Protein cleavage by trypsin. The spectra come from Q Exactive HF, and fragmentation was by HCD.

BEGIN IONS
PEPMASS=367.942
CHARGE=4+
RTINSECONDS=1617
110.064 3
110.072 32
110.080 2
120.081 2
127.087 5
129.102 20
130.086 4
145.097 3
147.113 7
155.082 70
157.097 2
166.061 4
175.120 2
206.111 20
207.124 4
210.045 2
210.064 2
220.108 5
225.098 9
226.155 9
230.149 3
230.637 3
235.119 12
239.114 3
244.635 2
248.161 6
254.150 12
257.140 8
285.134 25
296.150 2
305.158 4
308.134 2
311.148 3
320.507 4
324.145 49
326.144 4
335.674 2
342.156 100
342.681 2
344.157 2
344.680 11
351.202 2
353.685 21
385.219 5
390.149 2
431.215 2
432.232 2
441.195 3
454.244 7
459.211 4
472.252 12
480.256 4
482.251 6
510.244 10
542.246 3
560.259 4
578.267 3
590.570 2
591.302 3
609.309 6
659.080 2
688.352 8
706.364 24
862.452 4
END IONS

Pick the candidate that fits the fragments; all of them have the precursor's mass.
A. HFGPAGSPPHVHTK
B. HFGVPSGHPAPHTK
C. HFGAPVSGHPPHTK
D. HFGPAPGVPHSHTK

D, which is HFGPAPGVPHSHTK.

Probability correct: 0.99
Annotated peaks: y1 (147.113), y2 (248.161), y3 (385.219), y4 (472.252), y5 (609.309), y5 2+ (305.158), y6 (706.364), y6 2+ (353.685), y8 (862.452), y9 2+ (480.256), y9 3+ (320.507), b2 (285.134), b3 (342.156), b4 2+ (220.108), b5 (510.244), y1-H2O (129.102), y1-NH3 (130.086), y2-H2O (230.149), y4-H2O (454.244), y5-H2O (591.302), y5-H2O 2+ (296.150), y6-H2O (688.352), y6-H2O 2+ (344.680), b3-H2O (324.145), a2 (257.140), a5 (482.251), internal-GP-CO (127.087), internal-GP (155.082), internal-GV (157.097), internal-PH-CO (207.124), internal-HS (225.098), internal-PH (235.119), internal-HT (239.114), internal-PGV (254.150), internal-SHT-H2O (308.134), internal-SHT (326.144), internal-PGVP (351.202), internal-PHSH (459.211), internal-PHSHT (560.259), H immonium (110.072), F immonium (120.081)